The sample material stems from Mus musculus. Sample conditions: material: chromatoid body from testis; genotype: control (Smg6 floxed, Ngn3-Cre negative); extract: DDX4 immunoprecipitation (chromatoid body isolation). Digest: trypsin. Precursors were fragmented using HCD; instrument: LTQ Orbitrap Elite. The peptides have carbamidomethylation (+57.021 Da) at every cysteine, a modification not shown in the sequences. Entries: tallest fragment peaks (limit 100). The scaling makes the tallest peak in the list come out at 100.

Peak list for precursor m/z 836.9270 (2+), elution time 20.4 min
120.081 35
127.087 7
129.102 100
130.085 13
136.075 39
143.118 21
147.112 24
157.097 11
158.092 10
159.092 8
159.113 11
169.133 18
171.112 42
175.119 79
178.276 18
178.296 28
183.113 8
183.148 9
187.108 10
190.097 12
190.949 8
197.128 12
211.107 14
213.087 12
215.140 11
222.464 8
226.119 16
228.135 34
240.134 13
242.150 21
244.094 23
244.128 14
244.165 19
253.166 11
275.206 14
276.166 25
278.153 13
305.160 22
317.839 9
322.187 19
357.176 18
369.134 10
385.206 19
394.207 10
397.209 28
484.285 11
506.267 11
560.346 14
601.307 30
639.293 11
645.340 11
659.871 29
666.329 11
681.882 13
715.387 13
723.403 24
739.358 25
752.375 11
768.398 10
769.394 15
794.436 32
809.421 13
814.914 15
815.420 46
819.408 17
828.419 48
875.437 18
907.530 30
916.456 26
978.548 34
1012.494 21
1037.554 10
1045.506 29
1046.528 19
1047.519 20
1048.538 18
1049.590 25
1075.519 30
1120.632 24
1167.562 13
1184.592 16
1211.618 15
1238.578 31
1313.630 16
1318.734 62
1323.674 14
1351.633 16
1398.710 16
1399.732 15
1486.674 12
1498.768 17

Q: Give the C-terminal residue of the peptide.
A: Arginine, symbol R.

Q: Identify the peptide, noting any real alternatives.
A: VAATEREFGNYLFR
Confidence: very strong, 99%

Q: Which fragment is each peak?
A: 120.081 = imm F, 136.075 = imm Y, 143.118 = a2, 158.092 = y1-NH3, 171.112 = b2, 175.119 = y1, 226.119 = int AAT-H2O, 242.150 = b3, 244.128 = int AAT, 305.160 = y2-NH3, 322.187 = y2, 601.307 = y9++, 752.375 = y6-NH3, 769.394 = y6, 916.456 = y7, 1045.506 = y8, 1047.519 = a10, 1075.519 = b10, 1184.592 = y9-NH3, 1238.578 = b11, 1313.630 = y10-NH3

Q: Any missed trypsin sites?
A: The chain stayed uncut after R6, which makes 1.

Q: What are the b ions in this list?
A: b2, b3, b10 and b11.

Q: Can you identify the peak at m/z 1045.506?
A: The peak at m/z 1045.506 is assigned to y8, which represents the last 8 residues (EFGNYLFR), charge 1+.